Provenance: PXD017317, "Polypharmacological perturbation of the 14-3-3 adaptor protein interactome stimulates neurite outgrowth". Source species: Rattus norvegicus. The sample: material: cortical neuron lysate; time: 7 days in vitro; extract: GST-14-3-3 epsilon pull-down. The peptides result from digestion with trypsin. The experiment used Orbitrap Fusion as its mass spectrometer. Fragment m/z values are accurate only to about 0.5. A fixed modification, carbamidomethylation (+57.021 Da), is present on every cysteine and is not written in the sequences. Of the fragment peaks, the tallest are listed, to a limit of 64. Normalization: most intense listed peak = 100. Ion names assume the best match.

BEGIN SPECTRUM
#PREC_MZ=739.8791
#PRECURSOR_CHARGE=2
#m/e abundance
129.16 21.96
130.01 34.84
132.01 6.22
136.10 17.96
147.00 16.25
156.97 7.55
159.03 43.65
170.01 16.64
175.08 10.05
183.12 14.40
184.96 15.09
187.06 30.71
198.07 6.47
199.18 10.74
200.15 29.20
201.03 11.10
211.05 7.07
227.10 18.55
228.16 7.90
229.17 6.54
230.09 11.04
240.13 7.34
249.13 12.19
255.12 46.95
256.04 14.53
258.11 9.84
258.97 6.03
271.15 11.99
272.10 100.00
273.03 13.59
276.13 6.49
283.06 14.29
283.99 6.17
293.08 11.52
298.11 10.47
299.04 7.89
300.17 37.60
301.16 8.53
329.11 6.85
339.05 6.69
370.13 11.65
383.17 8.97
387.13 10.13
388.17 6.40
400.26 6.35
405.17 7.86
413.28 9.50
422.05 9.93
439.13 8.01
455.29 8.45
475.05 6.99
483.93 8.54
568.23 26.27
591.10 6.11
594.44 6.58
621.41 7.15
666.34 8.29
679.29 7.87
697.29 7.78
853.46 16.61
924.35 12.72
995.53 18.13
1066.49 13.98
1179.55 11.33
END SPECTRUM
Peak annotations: {"147.00": "y1", "276.13": "y2", "405.17": "y3", "568.23": "y4", "697.29": "y5", "853.46": "y7", "924.35": "y8", "995.53": "y9", "1066.49": "y10", "1179.55": "y11", "300.17": "b2", "413.28": "b3", "129.16": "y1-H2O", "130.01": "y1-NH3", "258.11": "y2-H2O", "387.13": "y3-H2O", "679.29": "y5-H2O", "272.10": "a2", "136.10": "Imm-Y"}
Interpretation: WLLAAAGVEYEEK
Assignment confidence: confident
Modified residues: none; Molecular formula: C69H103N15O21; Calculated monoisotopic mass: 1477.7453 Da; Precursor error: -1.1 ppm; Matched intensity: 42%; Measured neutral mass: 1477.744 Da